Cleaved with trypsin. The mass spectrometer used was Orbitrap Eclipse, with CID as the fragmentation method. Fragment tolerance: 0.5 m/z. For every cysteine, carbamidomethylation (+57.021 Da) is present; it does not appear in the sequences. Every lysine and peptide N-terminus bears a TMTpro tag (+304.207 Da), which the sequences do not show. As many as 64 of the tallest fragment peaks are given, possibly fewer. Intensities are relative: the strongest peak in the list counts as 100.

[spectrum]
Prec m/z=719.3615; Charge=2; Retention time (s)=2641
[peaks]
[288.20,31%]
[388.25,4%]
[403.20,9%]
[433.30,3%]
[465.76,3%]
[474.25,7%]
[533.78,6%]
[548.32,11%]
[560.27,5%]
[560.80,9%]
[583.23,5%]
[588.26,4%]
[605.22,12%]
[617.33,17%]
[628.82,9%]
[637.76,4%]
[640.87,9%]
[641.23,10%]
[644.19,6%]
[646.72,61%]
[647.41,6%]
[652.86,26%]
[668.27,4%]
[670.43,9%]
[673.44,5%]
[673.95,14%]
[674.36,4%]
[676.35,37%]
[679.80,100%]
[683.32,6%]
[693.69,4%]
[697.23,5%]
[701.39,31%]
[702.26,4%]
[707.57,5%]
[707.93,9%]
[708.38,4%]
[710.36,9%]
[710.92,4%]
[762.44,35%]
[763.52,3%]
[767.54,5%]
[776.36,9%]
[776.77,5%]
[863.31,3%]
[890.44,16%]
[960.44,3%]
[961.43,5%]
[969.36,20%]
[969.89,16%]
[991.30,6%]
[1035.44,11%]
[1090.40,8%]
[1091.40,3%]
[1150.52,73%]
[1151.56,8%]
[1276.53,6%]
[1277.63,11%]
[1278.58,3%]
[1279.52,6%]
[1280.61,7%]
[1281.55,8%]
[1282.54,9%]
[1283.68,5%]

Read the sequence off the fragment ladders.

Given a precursor m/z of 719.3615 and a charge of 2+, the neutral mass equals 1436.708 Da.

y series, C-terminal residue first, counted from water plus a proton (19.018):
y2 288.20: +269.18 = a gap that could be L/I + R
y3 403.20: +115.00 = D
y 676.35: +273.15 = a gap that could be C(+57.02) + L/I, or S + W
y 890.44: +214.09 = a gap that could be D + V, or L/I + T
From the final y ion to the whole peptide (MH+): 547.28 = a gap that could be D + Q, or E + N, or G + W, or R + S, after taking off the terminal +304.21

b series, N-terminal residue first, counted from a proton (1.007):
b1 433.30: +432.29 = Q with the terminal +304.21
b2 548.32: +115.02 = D
b3 647.41: +99.09 = V
b4 762.44: +115.03 = D
b5 863.31: +100.87 = T
b7 1035.44: +172.13 = a gap that could be A + T, or D + G
b8 1150.52: +115.08 = D
Remaining mass between the last b ion and MH+ - H2O: 269.19 = a gap that could be L/I + R

So far the sequence reads QDVDT(172.13 Da)D(269.18 Da), with masses in place of the unread parts.

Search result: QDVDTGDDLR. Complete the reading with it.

- GD: calculated 172.048, observed 172.13
- LR: calculated 269.185, observed 269.18
Its calculated mass is 1436.707 Da, and the precursor gives 1436.708.

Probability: 0.99
Interpreted peaks:
y2	288.20
y3	403.20
y6	676.35
y8	890.44
b1	433.30
b2	548.32
b3	647.41
b4	762.44
b5	863.31
b7	1035.44
b8	1150.52
parent-H2O++	710.36
b4 M+1	763.52
b8 M+1	1151.56